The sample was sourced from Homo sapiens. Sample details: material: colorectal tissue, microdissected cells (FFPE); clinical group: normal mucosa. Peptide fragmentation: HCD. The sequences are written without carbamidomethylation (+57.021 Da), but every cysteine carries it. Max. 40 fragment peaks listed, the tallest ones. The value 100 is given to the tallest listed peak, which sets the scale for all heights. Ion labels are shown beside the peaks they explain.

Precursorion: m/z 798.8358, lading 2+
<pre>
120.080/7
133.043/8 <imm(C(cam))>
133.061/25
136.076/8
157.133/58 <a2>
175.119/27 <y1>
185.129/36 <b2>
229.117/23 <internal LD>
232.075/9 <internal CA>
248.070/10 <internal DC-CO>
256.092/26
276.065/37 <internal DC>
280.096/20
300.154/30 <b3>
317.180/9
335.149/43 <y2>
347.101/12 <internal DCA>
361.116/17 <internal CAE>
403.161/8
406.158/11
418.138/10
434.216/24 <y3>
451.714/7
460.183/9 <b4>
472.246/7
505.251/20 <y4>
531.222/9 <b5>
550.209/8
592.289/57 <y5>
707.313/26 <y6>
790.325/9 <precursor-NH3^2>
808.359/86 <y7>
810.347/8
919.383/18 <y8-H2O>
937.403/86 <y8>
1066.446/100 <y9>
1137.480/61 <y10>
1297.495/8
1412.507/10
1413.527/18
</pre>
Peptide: ALDCAEETN(deam)SAVCR, 99%
Mods: deamidation on N9 | Monoisotopic mass: 1595.6556 Da | Intensity explained: 81% | Cleavages seen: 12 of 13 | Source protein: Sulfhydryl oxidase 1 (QSOX1, O00391) | Neutral mass: 1595.657 Da